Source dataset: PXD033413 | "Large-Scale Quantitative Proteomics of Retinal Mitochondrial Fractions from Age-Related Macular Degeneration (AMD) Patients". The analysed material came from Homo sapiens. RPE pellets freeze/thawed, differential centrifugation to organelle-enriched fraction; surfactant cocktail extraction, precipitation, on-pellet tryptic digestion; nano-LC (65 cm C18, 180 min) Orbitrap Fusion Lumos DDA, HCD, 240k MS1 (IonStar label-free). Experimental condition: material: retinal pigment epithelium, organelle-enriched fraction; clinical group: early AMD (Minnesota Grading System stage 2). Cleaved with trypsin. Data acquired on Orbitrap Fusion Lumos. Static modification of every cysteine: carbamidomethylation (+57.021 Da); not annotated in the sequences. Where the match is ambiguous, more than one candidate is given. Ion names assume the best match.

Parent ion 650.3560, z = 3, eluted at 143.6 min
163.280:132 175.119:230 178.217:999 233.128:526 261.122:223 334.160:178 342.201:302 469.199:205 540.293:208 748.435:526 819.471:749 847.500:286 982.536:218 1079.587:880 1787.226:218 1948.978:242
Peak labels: y1 = 175.119, y6 = 748.435, y7 = 819.471, y8 = 982.536, y9 = 1079.587, y9^2 = 540.293, b3 = 342.201, internal-PY-28 = 233.128, internal-PY = 261.122
What it could be:
1) IEVVNMLAPYAVFDIVR: highly likely
Modified residues: none
Elemental formula: C91H145N21O24S
Monoisotopic mass: 1948.0492 Da
Mass error: -1.6 ppm
Cleavages seen: 6 of 16
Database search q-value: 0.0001
From protein: Erlin-1 (ERLIN1, O75477)
Species: Homo sapiens
Precursor neutral mass: 1948.046 Da
Stretches of unproven order: I1-V3, V4-A8, V12-V16